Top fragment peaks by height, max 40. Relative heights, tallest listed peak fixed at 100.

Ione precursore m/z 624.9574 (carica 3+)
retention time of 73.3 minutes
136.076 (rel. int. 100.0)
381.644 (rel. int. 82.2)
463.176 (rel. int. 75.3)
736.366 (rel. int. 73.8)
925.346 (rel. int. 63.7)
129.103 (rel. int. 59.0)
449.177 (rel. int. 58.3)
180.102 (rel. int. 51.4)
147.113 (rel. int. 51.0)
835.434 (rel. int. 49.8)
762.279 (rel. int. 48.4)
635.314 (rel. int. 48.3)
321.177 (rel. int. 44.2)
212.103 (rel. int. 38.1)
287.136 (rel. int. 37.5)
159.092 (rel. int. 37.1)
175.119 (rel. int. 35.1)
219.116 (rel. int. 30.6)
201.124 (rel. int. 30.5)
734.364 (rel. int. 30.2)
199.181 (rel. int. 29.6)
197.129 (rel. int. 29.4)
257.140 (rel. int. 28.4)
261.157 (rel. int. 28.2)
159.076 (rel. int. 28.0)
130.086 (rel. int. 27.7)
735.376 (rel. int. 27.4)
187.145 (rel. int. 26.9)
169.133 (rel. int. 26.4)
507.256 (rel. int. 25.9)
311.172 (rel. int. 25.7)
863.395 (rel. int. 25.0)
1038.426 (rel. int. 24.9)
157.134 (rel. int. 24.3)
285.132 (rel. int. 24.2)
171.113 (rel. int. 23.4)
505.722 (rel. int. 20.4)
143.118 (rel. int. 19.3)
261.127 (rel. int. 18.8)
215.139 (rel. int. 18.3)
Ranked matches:
- GDHEHADYIVTGAWSSK (99%)
Modifications: none; Molecular formula: C82H117N23O28; Theoretical neutral mass: 1871.8438 Da; Error: +3.5 ppm; Backbone bonds with an ion: 8 of 16; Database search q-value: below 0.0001; Protein match: Probable phosphoserine aminotransferase (F26H9.5, P91856); Residues: 92-108; Precursor neutral mass: 1871.850 Da; Order not fixed by the main ion series: G1-D7, G12-A13
Identified fragments: 129.103 y1-H2O, 130.086 y1-NH3, 136.076 imm(Y), 147.113 y1, 159.076 internal TG, 159.092 imm(W), 201.124 internal VT, 321.177 y3, 381.644 b7(2+), 463.176 b8(2+), 507.256 y4, 635.314 y6, 736.366 y7, 762.279 b7, 835.434 y8, 925.346 b8, 1038.426 b9

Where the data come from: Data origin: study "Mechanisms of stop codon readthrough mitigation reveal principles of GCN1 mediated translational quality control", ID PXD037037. The study covers Caenorhabditis elegans and Homo sapiens. Protein cleavage by trypsin. These are HCD spectra acquired on Q Exactive HF.